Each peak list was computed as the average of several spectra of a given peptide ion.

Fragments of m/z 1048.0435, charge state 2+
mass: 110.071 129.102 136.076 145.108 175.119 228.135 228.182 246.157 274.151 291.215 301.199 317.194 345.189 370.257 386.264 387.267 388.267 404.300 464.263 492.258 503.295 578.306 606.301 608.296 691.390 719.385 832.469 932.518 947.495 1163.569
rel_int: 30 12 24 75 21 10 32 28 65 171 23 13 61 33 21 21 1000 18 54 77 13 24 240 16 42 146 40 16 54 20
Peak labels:
ion	m/z
y1 +K(+144.10)	291.215
y2 +P	388.267
y3 +D	503.295
y8	932.518
b1 +(+144.10)-E	274.151
b2 +A	345.189
b3 +F	492.258
b4 +N	606.301
b5 +L	719.385
b6 +L	832.469
b7 +D	947.495
b9 +TD	1163.569
y2-H2O	370.257
a1	246.157
a2	317.194
a3	464.263
a4	578.306
a5	691.390
NL internal	228.135
intact tag	145.108
Top hit: (+144.10)-EAFNLLDTDGTGTIDPK(+144.10) (very high)
Modifications: an iTRAQ 4-plex tag on the N-terminus and an iTRAQ 4-plex tag on K17
Calculated monoisotopic mass: 2094.0724 Da
Explained intensity: 91%
Cleavages seen: 11 of 16
Stretches of unproven order: T8-D9, G10-I14

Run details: Biological source: Plasmodium falciparum. Fragmentation: HCD.